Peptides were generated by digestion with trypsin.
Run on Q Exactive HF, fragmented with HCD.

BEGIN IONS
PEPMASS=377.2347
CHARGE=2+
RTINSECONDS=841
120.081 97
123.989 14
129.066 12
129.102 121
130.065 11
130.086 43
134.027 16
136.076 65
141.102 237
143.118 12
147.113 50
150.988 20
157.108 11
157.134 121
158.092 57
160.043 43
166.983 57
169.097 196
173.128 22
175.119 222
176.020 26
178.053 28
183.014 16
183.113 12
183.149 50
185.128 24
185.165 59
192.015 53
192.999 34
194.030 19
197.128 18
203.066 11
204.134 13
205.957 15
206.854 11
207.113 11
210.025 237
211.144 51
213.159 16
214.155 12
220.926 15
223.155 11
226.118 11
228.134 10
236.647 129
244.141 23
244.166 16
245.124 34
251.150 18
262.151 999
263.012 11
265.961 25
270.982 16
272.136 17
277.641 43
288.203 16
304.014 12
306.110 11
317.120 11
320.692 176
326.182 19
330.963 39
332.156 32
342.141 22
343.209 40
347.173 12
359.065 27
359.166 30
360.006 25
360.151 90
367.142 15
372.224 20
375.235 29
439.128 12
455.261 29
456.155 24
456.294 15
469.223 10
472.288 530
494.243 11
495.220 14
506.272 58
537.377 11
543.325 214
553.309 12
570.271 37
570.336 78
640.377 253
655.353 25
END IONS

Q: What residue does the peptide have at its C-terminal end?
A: R, arginine.

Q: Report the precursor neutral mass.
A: The m/z less the proton mass (1.00728), all multiplied by 2, is 752.455 Da.

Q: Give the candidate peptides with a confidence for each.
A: IPAPSIR, probability 0.99

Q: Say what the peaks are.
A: y1-H2O (157.108) | y1-NH3 (158.092) | y1 (175.119) | a2 (183.149) | b2 (211.144) | y4-NH3++ (228.134) | y4++ (236.647) | y2 (288.203) | y6++ (320.692) | y3 (375.235) | y4-NH3 (455.261) | y4 (472.288) | y5 (543.325) | y6 (640.377)

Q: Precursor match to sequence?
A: That is an error of +0.5 ppm, since the calculated m/z is 377.2345.

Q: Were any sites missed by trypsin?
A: No missed sites.

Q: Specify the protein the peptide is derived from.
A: Protein HIDE1 (HIDE1, A8MVS5), residues 15 to 21.